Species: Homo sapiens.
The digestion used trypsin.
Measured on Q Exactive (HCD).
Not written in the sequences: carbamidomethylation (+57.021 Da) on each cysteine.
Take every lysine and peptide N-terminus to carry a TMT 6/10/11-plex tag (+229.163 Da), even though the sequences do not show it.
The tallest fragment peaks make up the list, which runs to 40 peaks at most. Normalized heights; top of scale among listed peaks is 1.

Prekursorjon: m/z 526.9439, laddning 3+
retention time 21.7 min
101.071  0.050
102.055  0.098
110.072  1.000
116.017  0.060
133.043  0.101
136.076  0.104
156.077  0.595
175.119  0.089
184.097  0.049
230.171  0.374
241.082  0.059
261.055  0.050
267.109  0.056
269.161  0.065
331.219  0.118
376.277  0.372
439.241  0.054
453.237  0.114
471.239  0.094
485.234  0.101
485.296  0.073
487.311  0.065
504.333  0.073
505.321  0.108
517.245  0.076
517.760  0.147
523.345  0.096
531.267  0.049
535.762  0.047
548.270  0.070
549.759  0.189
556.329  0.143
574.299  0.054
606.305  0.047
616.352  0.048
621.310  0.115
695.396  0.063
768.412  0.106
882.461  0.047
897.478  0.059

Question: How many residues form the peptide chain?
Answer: Peptide length = 12 residues.

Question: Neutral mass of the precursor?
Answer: 1577.810 Da; that is (m/z − 1.00728) times 3.

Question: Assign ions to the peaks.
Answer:
102.055 → E immonium
110.072 → H immonium
156.077 → y1
230.171 → cleaved tag
267.109 → int(EH)
269.161 → y2
331.219 → b1
485.234 → b7^2
485.296 → b3
549.759 → b8^2
556.329 → b4
606.305 → b9^2
768.412 → b6-CH4SO

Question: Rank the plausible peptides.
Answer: {"TPGAM(ox)EHELVLH": "firm"}